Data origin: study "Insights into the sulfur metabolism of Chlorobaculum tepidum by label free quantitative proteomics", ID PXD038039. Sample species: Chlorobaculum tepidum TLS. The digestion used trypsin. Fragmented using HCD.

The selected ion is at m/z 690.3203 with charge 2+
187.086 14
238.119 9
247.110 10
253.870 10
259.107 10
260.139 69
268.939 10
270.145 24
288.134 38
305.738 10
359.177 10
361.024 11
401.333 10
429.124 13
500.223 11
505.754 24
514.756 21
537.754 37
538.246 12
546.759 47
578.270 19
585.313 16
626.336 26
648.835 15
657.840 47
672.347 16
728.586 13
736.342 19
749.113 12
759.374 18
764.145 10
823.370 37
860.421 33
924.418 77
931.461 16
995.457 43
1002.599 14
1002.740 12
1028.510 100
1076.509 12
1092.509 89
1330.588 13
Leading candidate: TWPATSSAGM[Oxidation]AQR - near certain, 99%
Chemical formula: C57H90N18O20S | Matched intensity: 68% | Cleavages seen: 6 of 12 | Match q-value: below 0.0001 | Taxon: Chlorobaculum tepidum
Fragment ions: 260.139 [a2] | 270.145 [internal-PAT] | 288.134 [b2] | 514.756 [y11-CH4SO 2+] | 537.754 [y11-H2O 2+] | 538.246 [y11-NH3 2+] | 546.759 [y11 2+] | 578.270 [y5] | 585.313 [y6-CH4SO] | 736.342 [y7] | 759.374 [y8-CH4SO] | 823.370 [y8] | 860.421 [y9-CH4SO] | 924.418 [y9] | 931.461 [y10-CH4SO] | 995.457 [y10] | 1028.510 [y11-CH4SO] | 1092.509 [y11]